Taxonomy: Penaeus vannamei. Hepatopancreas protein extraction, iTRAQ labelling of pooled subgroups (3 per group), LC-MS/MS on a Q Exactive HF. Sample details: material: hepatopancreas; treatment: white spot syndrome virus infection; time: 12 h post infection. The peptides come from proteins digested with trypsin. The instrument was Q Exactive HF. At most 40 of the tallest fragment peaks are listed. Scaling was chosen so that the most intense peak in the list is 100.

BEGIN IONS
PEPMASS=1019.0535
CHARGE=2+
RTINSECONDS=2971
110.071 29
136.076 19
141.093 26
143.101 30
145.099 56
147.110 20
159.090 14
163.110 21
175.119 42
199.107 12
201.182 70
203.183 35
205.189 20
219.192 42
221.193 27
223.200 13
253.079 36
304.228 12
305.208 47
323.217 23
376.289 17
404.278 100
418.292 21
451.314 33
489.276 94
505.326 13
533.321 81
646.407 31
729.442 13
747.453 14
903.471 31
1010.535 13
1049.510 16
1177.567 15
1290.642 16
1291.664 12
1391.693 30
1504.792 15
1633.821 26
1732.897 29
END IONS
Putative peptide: (+304.21)-VEITLQTC(+57.02)LADSNLR
Match confidence: 0.99
Elemental formula: C79[13C]7H149N24[15N]O29S
Calculated monoisotopic mass: 2036.0879 Da
Mass error: +2.2 ppm
Matched intensity: 44%
Bond coverage: 8 of 14
Protein match: Heat shock protein (C7M84_002199, A0A3R7MCL9)
Protein positions: 12-26
Taxon: Penaeus vannamei
Neutral mass: 2036.092 Da
Order taken from the database: T7-D11, S12-L14
Fragment annotation: 175.12: y1; 376.29: a1; 404.28: b1; 489.28: y4; 505.33: a2; 533.32: b2; 646.41: b3; 729.44: b4-H2O; 747.45: b4; 1010.54: p-NH3²⁺; 1049.51: y9; 1177.57: y10; 1290.64: y11; 1391.69: y12; 1504.79: y13; 1633.82: y14